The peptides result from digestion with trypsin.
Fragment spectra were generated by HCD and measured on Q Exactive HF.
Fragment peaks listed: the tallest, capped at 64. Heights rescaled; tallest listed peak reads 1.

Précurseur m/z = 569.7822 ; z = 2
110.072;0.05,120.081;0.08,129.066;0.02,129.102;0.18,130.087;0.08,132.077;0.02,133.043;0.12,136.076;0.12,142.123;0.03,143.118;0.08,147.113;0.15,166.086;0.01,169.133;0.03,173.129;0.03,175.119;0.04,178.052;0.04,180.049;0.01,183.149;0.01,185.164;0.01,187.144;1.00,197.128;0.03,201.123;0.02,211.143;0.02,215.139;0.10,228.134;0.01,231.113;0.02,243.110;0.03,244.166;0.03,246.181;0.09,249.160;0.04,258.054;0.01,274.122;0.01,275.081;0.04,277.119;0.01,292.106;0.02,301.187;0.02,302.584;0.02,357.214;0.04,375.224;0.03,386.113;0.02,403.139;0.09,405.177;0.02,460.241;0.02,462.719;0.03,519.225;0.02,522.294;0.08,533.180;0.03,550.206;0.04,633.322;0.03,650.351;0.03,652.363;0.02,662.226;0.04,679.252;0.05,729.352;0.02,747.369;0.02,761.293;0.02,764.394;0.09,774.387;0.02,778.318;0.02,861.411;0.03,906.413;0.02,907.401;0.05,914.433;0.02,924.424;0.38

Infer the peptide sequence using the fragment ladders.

Given a precursor m/z of 569.7822 and a charge of 2+, the neutral mass equals 1137.550 Da.

y series, C-terminal end first, starting from the mass of water plus a proton (19.018):
y1 147.113: +128.095 = K
y2 246.181: +99.068 = V
y3 375.224: +129.043 = E
y4 522.294: +147.070 = F
y5 650.351: +128.057 = Q
y6 764.394: +114.043 = N
y7 924.424: +160.030 = C(+57.02)
How far from the last y ion to MH+? 214.13 = possibly L/I + T (order not shown)

Together the steps give {214.13}C(+57.02)NQFEVK, with each open stretch written as its mass.

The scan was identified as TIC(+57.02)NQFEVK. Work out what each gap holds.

Gap 214.13 -> TI (214.132)
Whole peptide: calculated 1137.549 Da, measured 1137.550.

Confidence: secure, 99%
Fragment ions: y1 147.113 | y2 246.181 | y3 375.224 | y4 522.294 | y5 650.351 | y6 764.394 | y7 924.424 | y7++ 462.719 | b2 215.139 | y1-H2O 129.102 | y1-NH3 130.087 | y3-H2O 357.214 | y5-NH3 633.322 | y6-NH3 747.369 | y7-H2O 906.413 | y7-NH3 907.401 | b2-H2O 197.128 | a2 187.144 | NQ internal 243.110 | IC(+57.02) internal 274.122 | C(+57.02)N internal 275.081 | FE internal 277.119 | C(+57.02)NQ internal 403.139 | QFE internal 405.177 | C(+57.02)NQF internal 550.206 | imm F 120.081 | imm C(cam) 133.043